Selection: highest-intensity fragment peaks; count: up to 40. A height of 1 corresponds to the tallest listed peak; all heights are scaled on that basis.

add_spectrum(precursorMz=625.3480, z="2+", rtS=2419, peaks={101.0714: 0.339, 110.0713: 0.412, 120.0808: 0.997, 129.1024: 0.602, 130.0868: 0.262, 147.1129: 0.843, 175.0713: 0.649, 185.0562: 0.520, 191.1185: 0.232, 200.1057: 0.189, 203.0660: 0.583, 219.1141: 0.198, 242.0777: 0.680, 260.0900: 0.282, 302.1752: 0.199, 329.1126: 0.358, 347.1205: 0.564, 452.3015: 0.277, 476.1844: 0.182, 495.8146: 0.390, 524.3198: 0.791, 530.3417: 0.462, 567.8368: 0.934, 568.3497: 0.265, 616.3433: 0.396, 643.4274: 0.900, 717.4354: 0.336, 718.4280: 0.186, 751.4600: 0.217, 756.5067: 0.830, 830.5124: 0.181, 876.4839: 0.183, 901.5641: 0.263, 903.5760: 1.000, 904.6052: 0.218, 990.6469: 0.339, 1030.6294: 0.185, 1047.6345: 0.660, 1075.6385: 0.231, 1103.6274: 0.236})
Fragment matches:
m/z 147.11: y1
m/z 530.34: y4
m/z 643.43: y5
m/z 756.51: y6
m/z 903.58: y7
m/z 495.81: y8++
m/z 1047.63: y9
m/z 524.32: y9++
m/z 567.84: y10++
m/z 203.07: b2
m/z 260.09: b3
m/z 347.12: b4
m/z 129.10: y1-H2O
m/z 130.09: y1-NH3
m/z 185.06: b2-H2O
m/z 242.08: b3-H2O
m/z 329.11: b4-H2O
m/z 476.18: b5-H2O
m/z 175.07: a2
m/z 616.34: precursor-H2O++
m/z 120.08: imm(F)
Potential peptides:
- DSGSFLLRNLK, probability 99%
PTMs: none
Monoisotopic mass: 1248.6826 Da
Error: -1.0 ppm
Explained intensity: 73%
Backbone bonds with an ion: 8 of 10
Measured neutral mass: 1248.681 Da

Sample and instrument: Sample species: Homo sapiens. Peptides were generated by digestion with trypsin. Which fragmentation method? HCD.